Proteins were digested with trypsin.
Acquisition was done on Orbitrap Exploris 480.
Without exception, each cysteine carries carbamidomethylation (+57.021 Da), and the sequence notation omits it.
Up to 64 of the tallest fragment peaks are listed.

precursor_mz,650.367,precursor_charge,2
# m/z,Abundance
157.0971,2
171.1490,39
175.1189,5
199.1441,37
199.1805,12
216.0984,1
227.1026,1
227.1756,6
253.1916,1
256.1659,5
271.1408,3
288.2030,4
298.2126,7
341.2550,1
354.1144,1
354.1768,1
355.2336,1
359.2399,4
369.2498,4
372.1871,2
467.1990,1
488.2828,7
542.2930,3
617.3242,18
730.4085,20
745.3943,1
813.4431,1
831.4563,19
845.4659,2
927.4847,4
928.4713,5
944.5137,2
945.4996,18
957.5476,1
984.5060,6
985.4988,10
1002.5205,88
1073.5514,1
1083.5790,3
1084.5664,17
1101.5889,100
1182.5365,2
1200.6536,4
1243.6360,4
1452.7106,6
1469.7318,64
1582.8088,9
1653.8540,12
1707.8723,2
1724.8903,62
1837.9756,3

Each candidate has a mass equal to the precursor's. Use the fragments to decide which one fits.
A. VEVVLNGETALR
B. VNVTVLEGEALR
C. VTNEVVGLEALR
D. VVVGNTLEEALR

Answer: D
A count of matched b and y ions gives 4 for A, 5 for B, 5 for C and 14 for D.

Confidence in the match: 0.99
Annotation:
175.1189	y_1
288.2030	y_2
359.2399	y_3
488.2828	y_4
617.3242	y_5
730.4085	y_6
831.4563	y_7
945.4996	y_8
1002.5205	y_9
1101.5889	y_10
1200.6536	y_11
199.1441	b_2
298.2126	b_3
355.2336	b_4
813.4431	y_7-18
927.4847	y_8-18
928.4713	y_8-17
984.5060	y_9-18
985.4988	y_9-17
1083.5790	y_10-18
1084.5664	y_10-17
542.2930	y_10-18^2
171.1490	a_2
157.0971	int. VG
216.0984	int. NT
256.1659	int. VVG
271.1408	int. VGN
372.1871	int. VGNT